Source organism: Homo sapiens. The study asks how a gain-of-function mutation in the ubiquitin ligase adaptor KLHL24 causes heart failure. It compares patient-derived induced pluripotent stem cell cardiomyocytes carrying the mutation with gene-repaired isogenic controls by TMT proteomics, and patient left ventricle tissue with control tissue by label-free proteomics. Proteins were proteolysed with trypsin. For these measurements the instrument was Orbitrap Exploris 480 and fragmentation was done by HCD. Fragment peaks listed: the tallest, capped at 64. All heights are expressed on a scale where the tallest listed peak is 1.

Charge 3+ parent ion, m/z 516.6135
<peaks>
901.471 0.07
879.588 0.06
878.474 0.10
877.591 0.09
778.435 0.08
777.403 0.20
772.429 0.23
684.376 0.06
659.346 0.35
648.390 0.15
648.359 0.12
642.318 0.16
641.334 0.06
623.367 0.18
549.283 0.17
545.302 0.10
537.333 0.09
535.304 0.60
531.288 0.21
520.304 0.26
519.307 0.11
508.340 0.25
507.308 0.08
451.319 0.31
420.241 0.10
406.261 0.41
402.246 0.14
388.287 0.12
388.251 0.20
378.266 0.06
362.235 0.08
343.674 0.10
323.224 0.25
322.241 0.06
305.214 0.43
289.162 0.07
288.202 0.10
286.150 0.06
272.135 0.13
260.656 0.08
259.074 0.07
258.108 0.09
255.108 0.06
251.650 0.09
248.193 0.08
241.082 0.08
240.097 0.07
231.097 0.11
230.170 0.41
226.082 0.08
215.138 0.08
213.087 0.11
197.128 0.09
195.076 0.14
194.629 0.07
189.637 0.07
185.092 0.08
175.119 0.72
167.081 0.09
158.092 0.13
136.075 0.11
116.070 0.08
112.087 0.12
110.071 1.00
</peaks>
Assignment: [+304.2071]-EDVEVAESPLR
Est. probability: 75%
Runners-up: [+304.2071]-TEIEM[+15.9949]DGK[+304.2071] with an M+1 precursor (10%)
More than one peptide fits the precursor and some of the fragments.
Precursor neutral mass: 1546.819 Da
Ions assigned, taking the likeliest candidate:
  112.087 imm(R-NH3)
  158.092 y1-NH3
  175.119 y1
  288.202 y2
  305.214 intact tag
  406.261 a1
  549.283 b2